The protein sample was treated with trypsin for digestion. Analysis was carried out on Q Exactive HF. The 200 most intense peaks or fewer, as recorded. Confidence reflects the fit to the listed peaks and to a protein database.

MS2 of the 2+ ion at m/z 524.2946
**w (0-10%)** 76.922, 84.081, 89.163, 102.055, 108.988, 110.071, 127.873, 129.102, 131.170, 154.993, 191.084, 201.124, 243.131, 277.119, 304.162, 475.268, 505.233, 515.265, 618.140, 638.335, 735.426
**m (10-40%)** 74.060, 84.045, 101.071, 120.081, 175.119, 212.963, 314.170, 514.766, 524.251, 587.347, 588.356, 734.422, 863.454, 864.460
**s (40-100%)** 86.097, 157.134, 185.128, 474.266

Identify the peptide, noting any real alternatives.
  ALEFLGLER	very high, 99%

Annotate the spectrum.
86.097 = imm(L/I), 157.134 = a2, 185.128 = b2, 474.266 = y4, 863.454 = y7, 734.422 = y6, 587.347 = y5, 120.081 = imm(F), 314.170 = b3, 175.119 = y1, 84.045 = imm(E-H2O), 864.460 = y7 iso1, 475.268 = y4 iso1, 735.426 = y6 iso1, 102.055 = imm(E), 304.162 = y2, 277.119 = int EF, 243.131 = int LE

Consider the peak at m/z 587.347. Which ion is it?
The identity of the m/z 587.347 peak is y5: the last 5 residues (LGLER), charge 1+.

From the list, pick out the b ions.
b2 and b3.

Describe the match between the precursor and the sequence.
Theory gives m/z 524.2953; the error is then -1.3 ppm.

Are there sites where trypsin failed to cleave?
None.